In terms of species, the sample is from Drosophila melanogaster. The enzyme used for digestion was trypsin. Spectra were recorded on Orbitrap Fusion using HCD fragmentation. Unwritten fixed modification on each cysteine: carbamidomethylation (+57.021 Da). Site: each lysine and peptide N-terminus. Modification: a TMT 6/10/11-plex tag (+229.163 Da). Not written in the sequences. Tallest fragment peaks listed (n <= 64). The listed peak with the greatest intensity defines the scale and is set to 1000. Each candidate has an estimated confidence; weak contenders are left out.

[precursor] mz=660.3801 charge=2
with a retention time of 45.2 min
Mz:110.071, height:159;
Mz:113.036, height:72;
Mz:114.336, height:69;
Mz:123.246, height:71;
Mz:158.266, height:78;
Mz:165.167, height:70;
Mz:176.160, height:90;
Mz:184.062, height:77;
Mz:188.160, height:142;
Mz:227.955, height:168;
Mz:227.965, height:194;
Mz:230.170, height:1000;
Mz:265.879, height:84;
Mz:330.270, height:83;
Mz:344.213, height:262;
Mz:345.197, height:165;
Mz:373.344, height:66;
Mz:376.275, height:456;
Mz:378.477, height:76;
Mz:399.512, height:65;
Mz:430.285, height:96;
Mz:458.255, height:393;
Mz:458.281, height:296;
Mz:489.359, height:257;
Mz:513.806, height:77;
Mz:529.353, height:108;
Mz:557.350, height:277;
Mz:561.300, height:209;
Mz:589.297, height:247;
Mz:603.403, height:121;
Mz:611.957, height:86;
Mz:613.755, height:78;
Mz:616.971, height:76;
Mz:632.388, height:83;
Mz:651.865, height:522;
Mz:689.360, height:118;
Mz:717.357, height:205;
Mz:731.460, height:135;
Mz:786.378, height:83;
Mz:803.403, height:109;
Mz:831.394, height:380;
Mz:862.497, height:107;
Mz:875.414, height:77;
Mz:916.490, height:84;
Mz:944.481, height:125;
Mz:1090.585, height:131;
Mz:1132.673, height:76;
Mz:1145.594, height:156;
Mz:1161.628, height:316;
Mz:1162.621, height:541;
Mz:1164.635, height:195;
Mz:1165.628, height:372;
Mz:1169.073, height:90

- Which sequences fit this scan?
  NNMQNLK
Est. probability: 99%

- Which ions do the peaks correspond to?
  230.170 → tag ion
344.213 → b1
376.275 → y1
458.255 → b2
489.359 → y2
561.300 → a3
589.297 → b3
603.403 → y3
651.865 → p-NH3(2+)
689.360 → a4
717.357 → b4
731.460 → y4
803.403 → a5
831.394 → b5
862.497 → y5
916.490 → a6
944.481 → b6

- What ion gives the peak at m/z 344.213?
  m/z 344.213 corresponds to b1, i.e. the first residue (N), charge 1+.

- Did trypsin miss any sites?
  Zero.

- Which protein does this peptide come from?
  Nuclear pore complex protein Nup98-Nup96 (Nup98-96, Q9VCH5), residues 1319 to 1325.